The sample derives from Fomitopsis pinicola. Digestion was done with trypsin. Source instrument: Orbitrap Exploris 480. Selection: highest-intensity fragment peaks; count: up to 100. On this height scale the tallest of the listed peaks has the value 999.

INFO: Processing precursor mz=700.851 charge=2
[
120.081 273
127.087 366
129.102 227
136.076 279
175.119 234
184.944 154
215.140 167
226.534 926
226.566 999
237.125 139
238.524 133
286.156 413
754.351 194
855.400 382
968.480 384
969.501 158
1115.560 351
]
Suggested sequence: VWFITGSSSGFGR
Conf.: fairly confident
Mods: none | Formula: C65H93N17O18 | Explained intensity: 39% | Measured neutral mass: 1399.687 Da
Ions assigned:
y1	175.119
y8	754.351
y9	855.400
y10	968.480
y11	1115.560
b2	286.156
Imm-F	120.081